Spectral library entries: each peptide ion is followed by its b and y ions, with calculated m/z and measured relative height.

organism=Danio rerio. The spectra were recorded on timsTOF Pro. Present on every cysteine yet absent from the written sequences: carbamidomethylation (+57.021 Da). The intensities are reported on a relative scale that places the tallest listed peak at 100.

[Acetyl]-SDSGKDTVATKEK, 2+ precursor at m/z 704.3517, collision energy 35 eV
276.155 54 y2
332.109 64 b3
389.130 54 b4
404.250 90 y3
505.298 100 y4
576.335 100 y5
632.252 59 b6
733.300 23 b7
891.478 49 y8
1004.453 59 b10
1132.548 69 b11

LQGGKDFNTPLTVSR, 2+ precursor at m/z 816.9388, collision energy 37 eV
242.150 70 b2
262.151 47 y2
299.171 42 b3
356.193 52 b4
361.219 27 y3
462.267 63 y4
484.288 48 b5
575.351 100 y5
599.315 32 b6
672.404 74 y6
746.383 15 b7
773.452 86 y7
860.426 14 b8
887.495 36 y8
961.474 42 b9
1034.563 21 y9
1149.590 86 y10
1277.685 40 y11
1391.728 14 y13

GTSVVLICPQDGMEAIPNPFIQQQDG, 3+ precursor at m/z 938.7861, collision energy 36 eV
319.125 48 y3
345.177 76 b4
447.183 67 y4
557.329 55 b6
670.413 100 b7
1143.543 21 y10
1256.627 55 y11

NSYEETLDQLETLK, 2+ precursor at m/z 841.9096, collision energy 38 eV
202.082 45 b2
361.245 45 y3
365.146 40 b3
490.287 100 y4
494.188 58 b4
603.371 46 y5
623.231 59 b5
724.278 10 b6
731.430 51 y6
837.362 13 b7
846.457 59 y7
952.389 11 b8
959.541 12 y8
1060.589 100 y9
1080.448 10 b9
1189.631 22 y10
1193.532 10 b10
1318.674 12 y11
1481.737 66 y12

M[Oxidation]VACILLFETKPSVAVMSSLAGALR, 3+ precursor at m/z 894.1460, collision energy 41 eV
247.111 71 b2
416.262 79 y4
478.179 92 b4
487.299 90 y5
591.263 100 b5
600.383 45 y6
687.415 52 y7
704.347 26 b6
743.924 56 y15++
774.447 42 y8
794.448 14 y16++
803.423 26 b14++
817.431 14 b7
858.969 42 y17++
905.487 67 y9
932.503 55 y18++
964.499 30 b8
989.046 75 y19++
1004.556 34 y10
1045.588 33 y20++
1075.593 63 y11
1093.542 14 b9
1097.570 16 b20++
1102.130 62 y21++
1182.145 58 y22++
1217.663 38 y23++
1358.746 69 y14

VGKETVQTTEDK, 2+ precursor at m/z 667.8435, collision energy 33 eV
262.140 23 y2
285.192 35 b3
391.182 31 y3
414.235 77 b4
492.230 21 y4
515.282 20 b5
593.278 29 y5
614.351 34 b6
721.336 100 y6
742.409 9 b7
820.405 34 y7
843.457 13 b8
921.452 24 y8
1050.495 28 y9
1073.547 25 b10
1235.611 9 y11

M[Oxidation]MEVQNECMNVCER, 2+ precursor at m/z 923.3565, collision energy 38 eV
279.083 27 b2
304.162 58 y2
408.126 100 b3
464.192 61 y3
507.194 70 b4
563.261 45 y4
635.253 34 b5
677.304 14 y5
749.296 43 b6
808.344 36 y6
878.338 65 b7
968.375 27 y7
1038.369 29 b8
1097.417 56 y8
1211.460 25 y9
1339.519 53 y10

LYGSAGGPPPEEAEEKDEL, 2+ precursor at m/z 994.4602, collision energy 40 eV
334.176 32 b3
376.171 47 y3
492.245 100 b5
504.266 21 y4
549.267 43 b6
606.288 59 b7
633.309 16 y5
703.341 34 b8
762.352 76 y6
800.394 28 b9
833.389 54 y7
962.431 15 y8
1026.489 13 b11
1091.474 21 y9
1155.532 29 b12
1188.527 31 y10
1226.569 54 b13
1285.579 28 y11
1355.611 29 b14
1567.712 29 y15